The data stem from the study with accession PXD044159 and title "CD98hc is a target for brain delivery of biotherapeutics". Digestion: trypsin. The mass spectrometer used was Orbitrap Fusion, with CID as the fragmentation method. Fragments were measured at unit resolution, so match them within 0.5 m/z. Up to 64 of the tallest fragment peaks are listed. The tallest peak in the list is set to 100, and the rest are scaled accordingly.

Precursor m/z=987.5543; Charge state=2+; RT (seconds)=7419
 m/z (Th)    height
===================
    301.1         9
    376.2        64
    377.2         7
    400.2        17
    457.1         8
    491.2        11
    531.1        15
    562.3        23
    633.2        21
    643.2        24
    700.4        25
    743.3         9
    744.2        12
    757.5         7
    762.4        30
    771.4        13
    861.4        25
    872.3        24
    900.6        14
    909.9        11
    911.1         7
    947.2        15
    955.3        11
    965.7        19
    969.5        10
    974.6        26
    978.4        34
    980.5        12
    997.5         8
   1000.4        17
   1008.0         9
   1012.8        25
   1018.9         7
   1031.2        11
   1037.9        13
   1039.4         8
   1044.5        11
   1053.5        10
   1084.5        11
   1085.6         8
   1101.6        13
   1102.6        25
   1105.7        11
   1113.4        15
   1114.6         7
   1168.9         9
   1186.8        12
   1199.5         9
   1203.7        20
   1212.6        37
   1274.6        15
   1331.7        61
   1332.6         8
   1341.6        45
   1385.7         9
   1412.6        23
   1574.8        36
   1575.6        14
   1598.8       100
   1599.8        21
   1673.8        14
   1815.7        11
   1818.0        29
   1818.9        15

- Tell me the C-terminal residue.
  The residue is lysine (K).

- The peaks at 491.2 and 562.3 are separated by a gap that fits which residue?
  Subtraction gives 71.1, which matches the residue mass of alanine (A) (71.0).

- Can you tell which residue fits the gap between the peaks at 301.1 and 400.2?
  The match is valine (V): gap 99.1, residue mass 99.1.

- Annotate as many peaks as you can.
  y(1) at 376.2 | y(2) at 491.2 | y(3) at 562.3 | y(4) at 633.2 | y(5) at 762.4 | y(6) at 861.4 | y(7) at 974.6 | y(8) at 1102.6 | y(9) at 1203.7 | y(10) at 1274.6 | y(11) at 1331.7 | y(13) at 1574.8 | y(14) at 1673.8 | b(1) at 301.1 | b(2) at 400.2 | b(3) at 457.1 | b(4) at 643.2 | b(5) at 700.4 | b(6) at 771.4 | b(7) at 872.3 | b(8) at 1000.4 | b(9) at 1113.4 | b(10) at 1212.6 | b(11) at 1341.6 | b(12) at 1412.6 | b(14) at 1598.8 | y(8)-H2O at 1084.5 | a(6) at 743.3 | parent-H2O 2+ at 978.4 | y(1) isotope at 377.2 | y(11) isotope at 1332.6 | y(13) isotope at 1575.6 | b(14) isotope at 1599.8

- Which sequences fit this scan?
  #1 [TMT6plex]-AVGWGATQLVEAADK[TMT6plex] | 99%

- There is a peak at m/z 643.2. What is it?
  At m/z 643.2: b(4), corresponding to the first 4 residues (AVGW), charge 1+.

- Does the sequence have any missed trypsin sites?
  Count: 0.